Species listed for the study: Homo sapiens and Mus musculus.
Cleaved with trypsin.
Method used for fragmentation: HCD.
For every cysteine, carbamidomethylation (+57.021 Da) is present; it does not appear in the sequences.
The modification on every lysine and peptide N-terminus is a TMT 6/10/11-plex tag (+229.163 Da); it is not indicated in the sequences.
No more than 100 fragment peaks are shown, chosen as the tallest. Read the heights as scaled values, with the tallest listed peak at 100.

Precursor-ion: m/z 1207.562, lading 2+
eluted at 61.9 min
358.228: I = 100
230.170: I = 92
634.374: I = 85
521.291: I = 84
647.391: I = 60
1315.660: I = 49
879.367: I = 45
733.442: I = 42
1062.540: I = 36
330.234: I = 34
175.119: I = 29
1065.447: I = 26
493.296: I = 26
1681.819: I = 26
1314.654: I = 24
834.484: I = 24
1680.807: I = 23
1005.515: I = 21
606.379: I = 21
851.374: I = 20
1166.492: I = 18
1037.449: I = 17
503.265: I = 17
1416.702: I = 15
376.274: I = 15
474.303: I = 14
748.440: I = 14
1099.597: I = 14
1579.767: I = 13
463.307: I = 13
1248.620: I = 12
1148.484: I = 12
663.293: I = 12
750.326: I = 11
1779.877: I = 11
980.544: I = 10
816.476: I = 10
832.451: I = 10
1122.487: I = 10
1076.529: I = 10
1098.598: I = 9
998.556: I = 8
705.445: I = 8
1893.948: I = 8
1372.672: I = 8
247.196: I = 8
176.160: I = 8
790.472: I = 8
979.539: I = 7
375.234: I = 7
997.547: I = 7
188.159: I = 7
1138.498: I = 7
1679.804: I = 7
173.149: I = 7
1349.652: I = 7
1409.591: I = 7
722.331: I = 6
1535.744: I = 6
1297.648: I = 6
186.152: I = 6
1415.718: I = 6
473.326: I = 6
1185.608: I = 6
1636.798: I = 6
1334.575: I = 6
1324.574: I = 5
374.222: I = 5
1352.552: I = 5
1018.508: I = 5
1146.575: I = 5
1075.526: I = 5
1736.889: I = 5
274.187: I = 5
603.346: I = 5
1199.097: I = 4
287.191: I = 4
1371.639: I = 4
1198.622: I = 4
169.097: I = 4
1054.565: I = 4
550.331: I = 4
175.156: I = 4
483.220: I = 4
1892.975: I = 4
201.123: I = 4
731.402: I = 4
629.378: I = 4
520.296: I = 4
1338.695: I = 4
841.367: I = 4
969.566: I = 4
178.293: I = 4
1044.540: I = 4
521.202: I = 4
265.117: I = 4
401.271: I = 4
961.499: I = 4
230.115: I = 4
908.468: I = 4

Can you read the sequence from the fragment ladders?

Precursor: m/z 1207.562; charge: 2+; neutral mass: 2413.109 Da.

y ladder, starting at 19.018 for water plus a proton, read from the C-terminus:
y1 376.274: +357.256 = K(+229.16)
y2 463.307: +87.033 = S
y4 647.391: +184.084 = a gap consistent with P + S
y5 748.440: +101.049 = T
y6 908.468: +160.028 = C(+57.02)
y7 1005.515: +97.047 = P
y8 1062.540: +57.025 = G
y9 1248.620: +186.080 = W
y11 1535.744: +287.124 = a gap consistent with M + R, or T + W
How far from the last y ion to MH+? 878.37 = residues not identified by this step

b series, read from the N-terminus, starting from a proton (1.007):
b1 287.191: +286.184 = G with the terminal +229.16
b2 374.222: +87.031 = S
b3 503.265: +129.043 = E
b4 663.293: +160.028 = C(+57.02)
b5 750.326: +87.033 = S
b6 879.367: +129.041 = E
b7 1065.447: +186.080 = W
b8 1166.492: +101.045 = T
b10 1409.591: +243.099 = a gap consistent with D + Q, or E + N, or G + W

Partial sequence: GSECSEWTWGPCT{184.084}SK.

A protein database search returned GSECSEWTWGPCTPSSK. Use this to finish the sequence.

The gap of 184.084 is PS, calculated 184.085.
The whole peptide comes to 2413.108 Da, against 2413.109 measured.

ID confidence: 0.99
Peak assignments:
376.274,y1
463.307,y2
647.391,y4
748.440,y5
908.468,y6
1005.515,y7
1062.540,y8
1248.620,y9
1535.744,y11
287.191,b1
374.222,b2
503.265,b3
663.293,b4
750.326,b5
879.367,b6
1065.447,b7
1166.492,b8
1409.591,b10
629.378,y4-H2O
1044.540,y8-H2O
1148.484,b8-H2O
722.331,a5
851.374,a6
1037.449,a7
1138.498,a8
230.170,tag ion
Looks chimeric with: QYLVTYTPAAGGETQEVTVR (2+), giving y1 175.119, y2 274.187, y3 375.234, y4 474.303, b2 521.291, y5 603.346, b3 634.374, y6 731.402, b4 733.442, y7 832.451, b5 834.484, b6 997.547, y9 1018.508, b7 1098.598, y11 1146.575, y13 1314.654